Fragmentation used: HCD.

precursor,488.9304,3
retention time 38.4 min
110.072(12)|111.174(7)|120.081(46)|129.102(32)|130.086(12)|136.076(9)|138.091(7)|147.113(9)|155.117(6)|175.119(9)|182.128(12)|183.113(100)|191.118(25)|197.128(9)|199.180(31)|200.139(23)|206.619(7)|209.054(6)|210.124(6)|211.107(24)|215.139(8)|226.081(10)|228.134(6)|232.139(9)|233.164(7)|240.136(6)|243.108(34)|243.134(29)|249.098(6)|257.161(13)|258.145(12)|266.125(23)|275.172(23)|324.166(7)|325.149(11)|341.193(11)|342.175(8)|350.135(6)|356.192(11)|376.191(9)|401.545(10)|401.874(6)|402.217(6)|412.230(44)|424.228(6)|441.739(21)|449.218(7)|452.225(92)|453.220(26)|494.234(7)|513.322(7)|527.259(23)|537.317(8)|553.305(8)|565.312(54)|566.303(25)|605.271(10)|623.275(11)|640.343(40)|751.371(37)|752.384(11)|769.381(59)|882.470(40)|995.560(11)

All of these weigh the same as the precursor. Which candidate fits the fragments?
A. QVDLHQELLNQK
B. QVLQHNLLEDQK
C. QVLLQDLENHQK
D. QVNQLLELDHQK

Select D (QVNQLLELDHQK).

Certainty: high, 99%
Labelled peaks: [(147.11, "y1+ +K"), (275.17, "y2+ +Q"), (138.09, "y2++"), (412.23, "y3+ +H"), (206.62, "y3++"), (527.26, "y4+ +D"), (640.34, "y5+ +L"), (769.38, "y6+ +E"), (882.47, "y7+ +L"), (441.74, "y7++"), (995.56, "y8+ +L"), (228.13, "b2+ +QV"), (342.18, "b3+ +N"), (129.10, "y1-H2O+"), (130.09, "y1-NH3+"), (257.16, "y2-H2O+"), (258.15, "y2-NH3+"), (751.37, "y6-H2O+"), (376.19, "y6-H2O++"), (553.31, "y9-H2O++"), (210.12, "b2-H2O+"), (211.11, "b2-NH3+"), (324.17, "b3-H2O+"), (325.15, "b3-NH3+"), (452.23, "b4-H2O+"), (565.31, "b5-H2O+"), (566.30, "b5-NH3+"), (200.14, "a2+"), (215.14, "internal LE-CO"), (243.11, "internal NQ"), (243.13, "internal LE"), (266.13, "internal HQ"), (356.19, "internal NQL"), (494.23, "internal LDHQ"), (110.07, "imm(H)")]